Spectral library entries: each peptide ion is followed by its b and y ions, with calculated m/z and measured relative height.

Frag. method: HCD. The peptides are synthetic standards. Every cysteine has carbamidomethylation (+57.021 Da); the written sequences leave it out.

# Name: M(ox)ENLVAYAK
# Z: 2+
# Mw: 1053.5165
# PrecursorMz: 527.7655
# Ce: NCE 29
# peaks
147.1128 = 30.0 <y1>
218.1499 = 47.0 <y2>
277.0853 = 42.0 <b2>
381.2133 = 44.0 <y3>
391.1282 = 26.0 <b3>
452.2504 = 100.0 <y4>
504.2122 = 23.0 <b4>
551.3188 = 75.0 <y5>
603.2807 = 8.0 <b5>
664.4028 = 47.0 <y6>
674.3178 = 5.0 <b6>
778.4457 = 95.0 <y7>
907.4883 = 32.0 <y8>

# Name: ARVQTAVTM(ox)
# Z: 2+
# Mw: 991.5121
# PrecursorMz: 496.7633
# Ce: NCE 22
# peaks
166.0532 = 59.0 <y1>
267.1009 = 91.0 <y2>
314.1823 = 2.0 <b6^2+>
363.7165 = 2.0 <b7^2+>
366.1693 = 8.0 <y3>
414.2403 = 6.0 <b8^2+>
437.2065 = 2.0 <y4>
455.2725 = 5.0 <b4>
538.2542 = 3.0 <y5>
556.3202 = 5.0 <b5>
627.3573 = 15.0 <b6>
726.4257 = 100.0 <b7>
827.4734 = 49.0 <b8>

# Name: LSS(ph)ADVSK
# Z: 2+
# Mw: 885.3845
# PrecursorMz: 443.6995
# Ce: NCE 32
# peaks
147.1128 = 57.0 <y1>
201.1234 = 42.0 <b2>
234.1448 = 100.0 <y2>
333.2133 = 63.0 <y3>
448.2402 = 35.0 <y4>
519.2773 = 54.0 <y5>
686.2756 = 30.0 <y6>
773.3077 = 39.0 <y7>

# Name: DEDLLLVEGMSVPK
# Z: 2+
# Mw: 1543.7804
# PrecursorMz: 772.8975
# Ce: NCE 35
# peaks
147.1128 = 10.0 <y1>
244.1656 = 62.0 <y2>
245.0768 = 29.0 <b2>
343.2340 = 7.0 <y3>
360.1038 = 100.0 <b3>
430.2660 = 6.0 <y4>
473.1878 = 35.0 <b4>
561.3065 = 3.0 <y5>
586.2719 = 17.0 <b5>
618.3279 = 15.0 <y6>
699.3560 = 7.0 <b6>
747.3705 = 16.0 <y7>
798.4244 = 2.0 <b7>
846.4390 = 23.0 <y8>
959.5230 = 26.0 <y9>
1072.6071 = 11.0 <y10>

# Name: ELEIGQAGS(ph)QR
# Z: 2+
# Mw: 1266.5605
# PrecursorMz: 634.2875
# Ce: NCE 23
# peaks
175.1190 = 7.0 <y1>
243.1339 = 27.0 <b2>
303.1775 = 7.0 <y2>
372.1765 = 48.0 <b3>
448.7029 = 15.0 <y8^2+>
470.1759 = 6.0 <y3>
485.2606 = 17.0 <b4>
513.2242 = 17.0 <y9^2+>
527.1973 = 25.0 <y4>
542.2820 = 6.0 <b5>
598.2345 = 38.0 <y5>
670.3406 = 7.0 <b6>
726.2930 = 7.0 <y6>
741.3777 = 7.0 <b7>
783.3145 = 100.0 <y7>
896.3986 = 34.0 <y8>
1025.4412 = 12.0 <y9>

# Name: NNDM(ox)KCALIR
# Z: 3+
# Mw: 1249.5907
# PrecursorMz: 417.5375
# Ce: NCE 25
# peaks
175.1190 = 36.0 <y1>
201.1472 = 8.0 <y3^2+>
229.0931 = 11.0 <b2>
236.6657 = 2.0 <y4^2+>
288.2030 = 89.0 <y2>
310.1288 = 3.0 <b5^2+>
316.6811 = 9.0 <y5^2+>
344.1201 = 5.0 <b3>
380.7285 = 18.0 <y6^2+>
390.1442 = 2.0 <b6^2+>
401.2871 = 100.0 <y3>
425.6628 = 2.0 <b7^2+>
454.2462 = 64.0 <y7^2+>
472.3242 = 70.0 <y4>
491.1555 = 2.0 <b4>
511.7597 = 61.0 <y8^2+>
568.7812 = 53.0 <y9^2+>
632.3549 = 56.0 <y5>
760.4498 = 10.0 <y6>

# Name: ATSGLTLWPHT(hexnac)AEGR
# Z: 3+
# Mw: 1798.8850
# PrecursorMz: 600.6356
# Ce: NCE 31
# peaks
173.0921 = 57.0 <b2>
175.1190 = 3.0 <y1>
232.1404 = 14.0 <y2>
317.1456 = 7.0 <b4>
430.2296 = 100.0 <b5>
432.2201 = 11.0 <y4>
437.2067 = 4.0 <y6^2+>
531.2773 = 20.0 <b6>
578.7727 = 11.0 <y8^2+>
635.3148 = 2.0 <y9^2+>
644.3614 = 4.0 <b7>
685.8386 = 10.0 <y10^2+>
770.8914 = 8.0 <y12^2+>
814.4073 = 11.0 <y13^2+>
830.4407 = 3.0 <b8>
873.4061 = 3.0 <y6>
970.4589 = 83.0 <y7>
1156.5382 = 25.0 <y8>

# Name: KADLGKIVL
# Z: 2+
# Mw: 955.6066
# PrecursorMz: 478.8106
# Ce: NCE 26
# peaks
132.1019 = 11.8 <y1>
200.1394 = 8.6 <b2>
231.1703 = 40.9 <y2>
307.1870 = 2.1 <b6^2+>
315.1663 = 10.8 <b3>
344.2544 = 2.1 <y3>
363.7291 = 14.0 <b7^2+>
413.2633 = 100.0 <b8^2+>
428.2504 = 9.7 <b4>
472.3493 = 1.1 <y4>
485.2718 = 8.6 <b5>
529.3708 = 9.7 <y5>
613.3668 = 29.0 <b6>
642.4549 = 8.6 <y6>
726.4509 = 34.4 <b7>
757.4818 = 12.9 <y7>
825.5193 = 8.6 <b8>
828.5189 = 17.2 <y8>

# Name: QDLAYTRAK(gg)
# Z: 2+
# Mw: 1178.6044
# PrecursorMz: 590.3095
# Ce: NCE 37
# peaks
244.0928 = 35.0 <b2>
261.1557 = 8.0 <y1>
332.1928 = 11.0 <y2>
357.1768 = 17.0 <b3>
428.2140 = 1.0 <b4>
460.2352 = 3.0 <b8^2+>
488.2939 = 13.0 <y3>
589.3416 = 58.0 <y4>
752.4050 = 100.0 <y5>
823.4421 = 100.0 <y6>
936.5261 = 55.0 <y7>
1051.5531 = 18.0 <y8>